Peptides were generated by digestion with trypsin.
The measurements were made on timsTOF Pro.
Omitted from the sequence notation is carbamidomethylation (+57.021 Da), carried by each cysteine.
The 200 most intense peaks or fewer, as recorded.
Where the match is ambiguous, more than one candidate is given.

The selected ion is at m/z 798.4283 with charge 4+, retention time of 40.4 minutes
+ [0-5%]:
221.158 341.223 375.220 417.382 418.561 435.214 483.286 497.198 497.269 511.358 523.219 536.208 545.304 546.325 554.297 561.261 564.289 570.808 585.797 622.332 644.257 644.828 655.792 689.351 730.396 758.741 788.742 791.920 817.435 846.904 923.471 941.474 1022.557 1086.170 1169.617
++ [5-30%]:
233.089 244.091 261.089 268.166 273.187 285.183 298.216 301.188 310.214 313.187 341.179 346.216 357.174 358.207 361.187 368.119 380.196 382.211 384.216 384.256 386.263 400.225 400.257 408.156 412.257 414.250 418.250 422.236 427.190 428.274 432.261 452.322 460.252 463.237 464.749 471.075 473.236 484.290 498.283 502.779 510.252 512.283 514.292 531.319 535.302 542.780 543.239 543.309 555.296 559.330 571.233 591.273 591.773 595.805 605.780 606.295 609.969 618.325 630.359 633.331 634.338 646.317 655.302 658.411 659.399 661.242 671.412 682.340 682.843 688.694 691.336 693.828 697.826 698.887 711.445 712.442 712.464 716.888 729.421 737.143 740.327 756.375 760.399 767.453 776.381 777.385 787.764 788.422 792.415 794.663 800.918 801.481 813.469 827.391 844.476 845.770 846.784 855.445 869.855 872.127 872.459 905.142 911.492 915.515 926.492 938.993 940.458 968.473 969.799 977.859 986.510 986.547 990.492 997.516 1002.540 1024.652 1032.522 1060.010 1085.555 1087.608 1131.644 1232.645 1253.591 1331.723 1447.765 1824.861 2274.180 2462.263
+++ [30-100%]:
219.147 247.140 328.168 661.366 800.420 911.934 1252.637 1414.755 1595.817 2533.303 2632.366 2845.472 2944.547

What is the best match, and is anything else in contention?
FVVGGVVATSPIKLPDQTEPASAAGHPFLER
Assignment confidence: confident

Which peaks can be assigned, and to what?
219.147 [a2]; 244.091 [DQ internal]; 247.140 [b2]; 313.187 [VVGG internal]; 346.216 [b3]; 357.174 [ATSP internal]; 400.225 [y3-NH3]; 432.261 [a5]; 452.322 [PIKL internal]; 460.252 [b5]; 542.780 [y10++]; 559.330 [b6]; 571.233 [PDQTE internal]; 661.366 [y5]; 682.340 [y13-H2O++]; 682.843 [y13-H2O++ iso1]; 688.694 [y19+++]; 691.336 [y13++]; 729.421 [b8]; 758.741 [y21+++]; 855.445 [y7]; 911.934 [y17++]; 926.492 [y8]; 968.473 [y18++]; 997.516 [y9]; 1032.522 [y19++]; 1252.637 [y12]; 2274.180 [y21]; 2462.263 [y23]; 2533.303 [y24]; 2632.366 [y25]; 2845.472 [y28]; 2944.547 [y29]

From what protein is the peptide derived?
4-deoxy-L-threo-5-hexosulose-uronate ketol-isomerase (kduI, B8H5V5), residues 47 to 77.

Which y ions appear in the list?
y5, y7, y8, y9, y10, y12, y13, y17, y18, y19, y21, y23, y24, y25, y28 and y29.

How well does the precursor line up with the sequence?
Since the calculated m/z is 798.4278, the error works out to +0.6 ppm.

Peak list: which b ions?
b2, b3, b5, b6 and b8.